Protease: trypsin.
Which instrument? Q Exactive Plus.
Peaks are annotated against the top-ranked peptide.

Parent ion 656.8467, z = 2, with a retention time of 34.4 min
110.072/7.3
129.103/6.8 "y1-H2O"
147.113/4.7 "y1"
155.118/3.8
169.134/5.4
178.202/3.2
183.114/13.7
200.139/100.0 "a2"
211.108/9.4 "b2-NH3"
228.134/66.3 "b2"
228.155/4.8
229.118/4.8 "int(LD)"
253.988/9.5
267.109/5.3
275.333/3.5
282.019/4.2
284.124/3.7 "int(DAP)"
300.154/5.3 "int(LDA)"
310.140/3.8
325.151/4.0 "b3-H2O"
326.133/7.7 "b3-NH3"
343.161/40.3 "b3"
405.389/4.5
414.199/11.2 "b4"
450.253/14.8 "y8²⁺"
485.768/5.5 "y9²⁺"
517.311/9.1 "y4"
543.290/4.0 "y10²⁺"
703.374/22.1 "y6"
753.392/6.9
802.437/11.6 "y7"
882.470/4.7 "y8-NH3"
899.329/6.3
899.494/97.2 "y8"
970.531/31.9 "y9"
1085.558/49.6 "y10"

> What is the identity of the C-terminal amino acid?
Lysine [K].

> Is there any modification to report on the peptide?
No, there is none to report.

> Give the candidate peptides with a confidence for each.
NLDAPVGENQKK
Confidence in the match: high

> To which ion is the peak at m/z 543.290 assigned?
m/z: 543.290 | Ion: y10²⁺ | Description: the last 10 residues (DAPVGENQKK), charge 2+